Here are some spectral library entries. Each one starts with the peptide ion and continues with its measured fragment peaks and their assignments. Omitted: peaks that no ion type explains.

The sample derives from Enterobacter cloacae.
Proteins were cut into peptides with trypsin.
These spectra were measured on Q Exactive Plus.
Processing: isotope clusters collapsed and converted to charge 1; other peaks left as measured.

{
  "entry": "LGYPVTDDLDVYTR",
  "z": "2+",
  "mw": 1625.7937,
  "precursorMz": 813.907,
  "mz": [136.076, 143.118, 169.134, 171.113, 173.129, 175.119, 183.113, 197.129, 201.124, 233.129, 261.124, 276.167, 280.166, 298.177, 334.176, 360.193, 403.236, 413.206, 431.231, 439.231, 528.232, 538.302, 653.328, 766.411, 881.439, 996.465, 1079.504, 1097.514, 1196.581, 1275.628, 1293.636, 1456.698, 1513.726],
  "i": [58, 1, 33, 3, 2, 8, 1, 20, 2, 3, 3, 2, 2, 5, 4, 2, 2, 4, 3, 7, 4, 14, 8, 14, 15, 20, 3, 84, 24, 13, 100, 10, 2],
  "ann": ["Imm-Y", "a2", "int(PV-CO)", "b2", "int(VT-CO)", "y1", "int(VT-H2O)", "int(PV)", "int(VT)", "int(YP-CO)", "int(YP)", "y2", "int(PVT-H2O)", "int(PVT)", "b3", "int(YPV)", "a4", "int(PVTD)", "b4", "y3", "int(PVTDD)", "y4", "y5", "y6", "y7", "y8", "y9-H2O", "y9", "y10", "y11-H2O", "y11", "y12", "y13"]
}
How sure: 99%

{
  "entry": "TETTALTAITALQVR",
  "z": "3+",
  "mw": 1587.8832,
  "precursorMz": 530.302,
  "mz": [145.098, 155.081, 157.134, 158.092, 173.093, 175.120, 185.129, 187.145, 197.129, 203.103, 213.087, 215.140, 231.098, 242.151, 268.166, 274.188, 286.178, 332.145, 402.246, 415.189, 486.221, 504.229, 515.332, 586.370, 599.302, 617.318, 687.417, 700.353, 771.390, 789.403, 800.503, 871.539, 954.577, 972.592],
  "i": [9, 2, 9, 4, 11, 19, 7, 6, 7, 20, 2, 8, 14, 5, 4, 4, 6, 3, 17, 3, 10, 5, 43, 47, 5, 3, 100, 18, 15, 3, 23, 9, 2, 8],
  "ann": ["int(TA-CO)", "int(TA-H2O)", "int(AL-CO)", "y1-NH3", "int(TA)", "y1", "int(AL)", "int(LT-CO)", "int(LT-H2O)", "a2", "b2-H2O", "int(LT)", "b2", "int(LQ)", "int(TAL-H2O)", "y2", "int(TAL)", "b3", "y3", "b4-H2O", "b5-H2O", "b5", "y4", "y5", "b6-H2O", "b6", "y6", "b7-H2O", "b8-H2O", "b8", "y7", "y8", "y9-H2O", "y9"]
}
How sure: 99%

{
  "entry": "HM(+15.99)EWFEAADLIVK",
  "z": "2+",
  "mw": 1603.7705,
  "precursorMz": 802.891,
  "mz": [120.081, 129.103, 130.087, 147.113, 159.091, 221.104, 228.171, 246.181, 258.109, 285.101, 300.156, 342.200, 350.146, 359.265, 371.190, 396.134, 414.144, 438.672, 463.162, 472.349, 536.224, 572.227, 587.383, 600.224, 658.412, 683.295, 719.297, 729.452, 747.291, 812.333, 858.493, 876.333, 883.371, 947.369, 1005.562, 1018.405, 1069.435, 1133.435, 1182.520, 1191.643, 1246.520, 1295.604, 1320.686, 1359.606, 1403.725, 1604.782],
  "i": [7, 16, 13, 26, 6, 23, 5, 38, 8, 28, 3, 4, 7, 10, 3, 5, 8, 3, 5, 17, 6, 6, 5, 9, 5, 4, 3, 10, 11, 5, 12, 18, 4, 17, 24, 10, 21, 70, 20, 20, 43, 15, 35, 15, 14, 100],
  "ann": ["Imm-F", "y1-H2O", "y1-NH3", "y1", "Imm-W", "b2-CH4SO", "y2-H2O", "y2", "int(AAD)", "b2", "int(ADL)", "int(DLI)", "b3-CH4SO", "y3", "int(AADL)", "b3-H2O", "b3", "b6++", "int(M(+15.99)EW)", "y4", "b4-CH4SO", "a4", "y5", "b4", "y6", "b5-CH4SO", "a5", "y7", "b5", "b6-CH4SO", "y8", "b6", "b7-CH4SO", "b7", "y9", "b8", "b9-CH4SO", "b9", "b10-CH4SO", "y10", "b10", "b11-CH4SO", "y11", "b11", "y12-CH4SO", "precursor"]
}
How sure: 99%

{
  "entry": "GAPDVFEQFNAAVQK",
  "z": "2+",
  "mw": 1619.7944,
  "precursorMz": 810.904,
  "mz": [120.081, 129.103, 130.087, 147.113, 169.097, 185.092, 213.087, 226.120, 228.135, 242.150, 257.162, 258.145, 275.172, 284.126, 312.156, 341.146, 374.241, 412.220, 422.207, 440.217, 445.278, 459.225, 516.318, 559.288, 587.286, 588.270, 613.332, 630.358, 716.329, 777.428, 888.460, 905.486, 1016.519, 1017.509, 1034.527, 1164.580, 1181.597, 1280.663, 1395.699, 1475.729, 1492.746],
  "i": [15, 10, 5, 12, 3, 10, 96, 3, 7, 4, 10, 19, 20, 7, 52, 12, 18, 23, 3, 21, 19, 10, 12, 5, 4, 14, 4, 23, 9, 34, 11, 32, 4, 5, 64, 8, 100, 21, 15, 9, 40],
  "ann": ["Imm-F", "y1-H2O", "y1-NH3", "y1", "int(AP)", "int(PD-CO)", "int(PD)", "b3", "int(VQ)", "int(AAV)", "y2-H2O", "y2-NH3", "y2", "int(APD)", "int(PDV)", "b4", "y3", "a5", "b5-H2O", "b5", "y4", "int(PDVF)", "y5", "a6", "b6", "int(PDVFE)", "y6-NH3", "y6", "b7", "y7", "y8-NH3", "y8", "y9-H2O", "y9-NH3", "y9", "y10-NH3", "y10", "y11", "y12", "y13-NH3", "y13"]
}
How sure: 99%

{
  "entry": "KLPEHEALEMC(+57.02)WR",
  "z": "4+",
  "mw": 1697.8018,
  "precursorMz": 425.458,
  "mz": [133.043, 157.133, 158.093, 159.092, 172.590, 175.119, 183.149, 185.129, 211.144, 224.176, 225.160, 242.186, 243.134, 267.109, 303.172, 319.125, 344.174, 347.119, 361.199, 364.162, 367.695, 493.205, 504.202, 521.230, 564.245, 605.346, 652.272, 717.360, 763.308, 777.428, 781.313, 788.396, 805.424, 890.516, 918.510, 1019.554, 1047.551],
  "i": [15, 2, 5, 8, 4, 30, 2, 2, 3, 2, 2, 6, 2, 3, 4, 12, 8, 3, 55, 5, 13, 7, 8, 100, 19, 4, 19, 6, 5, 10, 1, 7, 39, 17, 15, 11, 18],
  "ann": ["Imm-C(cam)", "int(AL-CO)", "y1-NH3", "Imm-W", "y2-NH3++", "y1", "int(LP-CO)", "int(AL)", "int(LP)", "b2-H2O", "b2-NH3", "b2", "int(LE)", "int(EH)", "b5++", "int(C(+57.02)W-CO)", "y2-NH3", "int(C(+57.02)W)", "y2", "int(PEH)", "b6++", "int(PEHE)", "y3-NH3", "y3", "int(PEHEA)", "b5", "y4", "b6-NH3", "y5-H2O", "a7", "y5", "b7-NH3", "b7", "a8", "b8", "a9", "b9"]
}
How sure: 99%